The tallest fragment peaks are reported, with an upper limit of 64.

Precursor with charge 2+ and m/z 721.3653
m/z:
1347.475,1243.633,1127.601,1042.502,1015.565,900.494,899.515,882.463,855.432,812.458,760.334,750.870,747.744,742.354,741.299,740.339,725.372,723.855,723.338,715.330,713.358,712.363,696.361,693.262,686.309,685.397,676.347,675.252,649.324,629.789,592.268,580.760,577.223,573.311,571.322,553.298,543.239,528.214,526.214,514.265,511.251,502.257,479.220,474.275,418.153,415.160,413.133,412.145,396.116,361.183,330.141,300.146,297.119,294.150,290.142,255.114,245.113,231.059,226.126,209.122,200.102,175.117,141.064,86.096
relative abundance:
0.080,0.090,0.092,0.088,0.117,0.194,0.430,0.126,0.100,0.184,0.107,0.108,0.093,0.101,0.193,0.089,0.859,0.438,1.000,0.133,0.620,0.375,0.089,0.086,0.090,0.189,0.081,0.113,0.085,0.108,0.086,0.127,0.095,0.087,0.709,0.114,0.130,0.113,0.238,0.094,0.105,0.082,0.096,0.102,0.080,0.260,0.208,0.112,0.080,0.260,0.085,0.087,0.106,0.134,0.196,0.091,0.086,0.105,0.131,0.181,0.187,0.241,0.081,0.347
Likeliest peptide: QADDLSQLPLADR [99%]
Modified residues: none | Chemical formula: C60H100N18O23 | Calculated monoisotopic mass: 1440.7209 Da | Intensity explained: 33% | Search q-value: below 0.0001 | Protein match: dihydrouracil dehydrogenase (NAD(+)) (pydX, Q88FQ1) | Observed mass: 1440.716 Da
Interpreted peaks:
ion	m/z
immonium L/I	86.096
y1	175.117
b2	200.102
y2	290.142
b3-18	297.119
y3	361.183
b4-18	412.145
b4-17	413.133
y4	474.275
b5-17	526.214
b5	543.239
y5	571.322
prec-18^2	712.363
b7-17	741.299
y7	812.458
y8-17	882.463
y10	1127.601

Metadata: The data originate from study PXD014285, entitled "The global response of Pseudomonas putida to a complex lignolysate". Sample from Pseudomonas putida KT2440. Experimental condition: strain: KT2440; material: cell pellet; time: 10 hours. Enzyme: trypsin. Instrument | 6550 iFunnel Q-TOF LC/MS.